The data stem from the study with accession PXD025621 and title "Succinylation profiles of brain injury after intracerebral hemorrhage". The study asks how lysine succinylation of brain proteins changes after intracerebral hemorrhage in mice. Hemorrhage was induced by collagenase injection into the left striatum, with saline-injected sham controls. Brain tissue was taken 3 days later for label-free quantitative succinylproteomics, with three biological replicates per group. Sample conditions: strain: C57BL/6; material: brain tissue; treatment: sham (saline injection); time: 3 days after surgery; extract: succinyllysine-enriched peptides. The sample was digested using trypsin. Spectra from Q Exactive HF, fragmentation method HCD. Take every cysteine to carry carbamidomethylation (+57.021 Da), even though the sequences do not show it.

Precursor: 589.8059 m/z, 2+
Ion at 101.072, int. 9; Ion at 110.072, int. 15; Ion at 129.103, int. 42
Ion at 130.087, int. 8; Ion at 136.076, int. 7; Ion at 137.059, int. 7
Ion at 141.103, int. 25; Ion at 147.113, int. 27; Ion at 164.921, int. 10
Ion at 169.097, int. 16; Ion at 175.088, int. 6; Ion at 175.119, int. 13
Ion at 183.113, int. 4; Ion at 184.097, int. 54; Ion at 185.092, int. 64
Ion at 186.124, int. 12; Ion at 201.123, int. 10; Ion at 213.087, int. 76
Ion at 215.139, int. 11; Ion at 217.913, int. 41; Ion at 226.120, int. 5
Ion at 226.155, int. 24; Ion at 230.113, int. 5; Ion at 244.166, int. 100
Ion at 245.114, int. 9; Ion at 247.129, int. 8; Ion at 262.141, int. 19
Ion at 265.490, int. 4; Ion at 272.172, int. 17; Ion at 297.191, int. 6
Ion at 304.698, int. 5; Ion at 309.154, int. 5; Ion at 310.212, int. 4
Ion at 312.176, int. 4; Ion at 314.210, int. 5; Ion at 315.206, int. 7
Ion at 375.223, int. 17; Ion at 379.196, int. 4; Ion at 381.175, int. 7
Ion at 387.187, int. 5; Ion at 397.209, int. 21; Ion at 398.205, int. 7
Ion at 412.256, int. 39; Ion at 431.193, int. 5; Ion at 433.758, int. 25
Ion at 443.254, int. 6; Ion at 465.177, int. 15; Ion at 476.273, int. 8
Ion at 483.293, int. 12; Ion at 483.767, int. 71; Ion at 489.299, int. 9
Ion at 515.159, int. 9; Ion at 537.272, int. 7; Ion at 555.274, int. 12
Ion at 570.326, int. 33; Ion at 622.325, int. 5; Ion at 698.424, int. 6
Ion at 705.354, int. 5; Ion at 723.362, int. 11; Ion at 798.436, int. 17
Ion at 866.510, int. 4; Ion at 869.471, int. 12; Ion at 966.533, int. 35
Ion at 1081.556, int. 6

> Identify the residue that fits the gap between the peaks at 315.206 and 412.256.
Taking the difference yields 97.050, in agreement with proline (P), residue mass 97.053.

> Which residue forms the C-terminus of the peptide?
Lysine, symbol K.

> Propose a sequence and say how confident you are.
PDPAK(+100.02)SAPAPK
Probability: 99%

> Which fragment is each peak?
129.103 (y1-18), 130.087 (y1-17), 141.103 (int PA-28), 147.113 (y1), 169.097 (int PA), 185.092 (a2), 213.087 (b2), 226.155 (y2-18), 244.166 (y2), 297.191 (y3-18), 315.206 (y3), 381.175 (b4), 387.187 (int AK(+100.02)S), 397.209 (int PAK(+100.02)), 412.256 (y4), 483.293 (y5), 483.767 (y9(2+)), 555.274 (int PAK(+100.02)SA), 570.326 (y6), 798.436 (y7), 869.471 (y8), 966.533 (y9), 1081.556 (y10)

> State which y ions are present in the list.
y1, y2, y3, y4, y5, y6, y7, y8, y9 and y10.

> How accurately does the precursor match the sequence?
The theoretical m/z is 589.8062, which gives an error of -0.6 ppm.

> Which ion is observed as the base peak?
m/z 244.166 = y2; the last 2 residues (PK), charge 1+.

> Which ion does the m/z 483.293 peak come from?
m/z: 483.293 | Ion: y5 | Description: the last 5 residues (APAPK), charge 1+